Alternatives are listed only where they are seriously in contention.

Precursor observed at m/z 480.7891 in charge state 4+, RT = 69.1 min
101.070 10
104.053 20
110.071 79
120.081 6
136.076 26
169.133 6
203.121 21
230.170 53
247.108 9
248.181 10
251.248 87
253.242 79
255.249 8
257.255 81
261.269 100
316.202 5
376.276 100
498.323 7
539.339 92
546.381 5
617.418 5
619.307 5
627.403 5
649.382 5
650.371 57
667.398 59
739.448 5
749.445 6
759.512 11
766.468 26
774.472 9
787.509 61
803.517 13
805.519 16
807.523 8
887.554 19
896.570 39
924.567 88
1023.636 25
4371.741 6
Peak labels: 376.276 y1 +K[TMT6plex] | 539.339 y2 +Y | 667.398 y3 +Q | 766.468 y4 +V | 787.509 b3 +[TMT6plex]-K[TMT6plex]AE | 924.567 b4 +H | 1023.636 b5 +V | 650.371 y3-NH3 | 749.445 y4-NH3 | 759.512 a3 | 896.570 a4 | 101.070 Q immonium | 104.053 M immonium | 110.071 H immonium | 136.076 Y immonium | 230.170 whole tag
Best candidate: [TMT6plex]-K[TMT6plex]AEHVMVQYK[TMT6plex] (99%)
Chemical formula: C79[13C]12H149N18[15N]3O21S
Theoretical neutral mass: 1919.1271 Da
Precursor error: +0.1 ppm
Protein's organism: Mytilus galloprovincialis
Precursor neutral mass: 1919.127 Da
Stretches of unproven order: K1-E3

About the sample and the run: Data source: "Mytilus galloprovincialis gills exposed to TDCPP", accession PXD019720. Taxon: Mytilus galloprovincialis. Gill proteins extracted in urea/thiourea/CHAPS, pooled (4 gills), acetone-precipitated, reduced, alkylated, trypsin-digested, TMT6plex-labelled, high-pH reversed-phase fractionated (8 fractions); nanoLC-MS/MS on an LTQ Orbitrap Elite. Conditions of this sample: run type: fraction series; material: gills; mixed conditions: control, solvent control (acetone) and TDCPP 10 µg/L at 7 and 28 days; extract: high pH reversed-phase peptide fraction; fraction: fraction 7. Proteolysis: trypsin. Spectra from LTQ Orbitrap Elite.